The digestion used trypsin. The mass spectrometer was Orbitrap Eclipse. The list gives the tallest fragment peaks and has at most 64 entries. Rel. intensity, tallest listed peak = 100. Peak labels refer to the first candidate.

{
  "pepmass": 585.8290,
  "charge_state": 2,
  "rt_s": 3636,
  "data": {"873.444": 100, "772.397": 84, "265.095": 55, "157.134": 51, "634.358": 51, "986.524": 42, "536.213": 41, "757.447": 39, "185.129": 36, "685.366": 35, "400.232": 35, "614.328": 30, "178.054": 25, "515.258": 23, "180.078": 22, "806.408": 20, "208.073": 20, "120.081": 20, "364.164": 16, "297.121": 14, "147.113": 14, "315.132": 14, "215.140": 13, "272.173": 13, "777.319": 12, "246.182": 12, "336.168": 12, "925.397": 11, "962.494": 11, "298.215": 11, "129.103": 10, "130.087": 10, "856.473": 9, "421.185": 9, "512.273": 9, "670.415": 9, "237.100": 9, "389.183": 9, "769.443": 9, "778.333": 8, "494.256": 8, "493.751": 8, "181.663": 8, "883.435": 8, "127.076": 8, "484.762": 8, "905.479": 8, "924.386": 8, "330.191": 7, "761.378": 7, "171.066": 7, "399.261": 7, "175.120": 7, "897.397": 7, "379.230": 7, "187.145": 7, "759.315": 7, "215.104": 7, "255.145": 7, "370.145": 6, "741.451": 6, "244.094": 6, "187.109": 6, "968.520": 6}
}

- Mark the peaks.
  175.120 y1 +R; 272.173 y2 +P; 400.232 y3 +Q; 515.258 y4 +D; 614.328 y5 +V; 685.366 y6 +A; 772.397 y7 +S; 873.444 y8 +T; 986.524 y9 +L; 185.129 b2 +AL; 298.215 b3 +L; 399.261 b4 +T; 255.145 y2-NH3; 968.520 y9-H2O; 484.762 y9-H2O(2+); 157.134 a2; 187.109 int(VD-CO); 187.145 int(LT-CO); 215.104 int(VD); 215.140 int(LT); 244.094 int(DQ)

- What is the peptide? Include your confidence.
  ALLTSAVDQPR, 0.99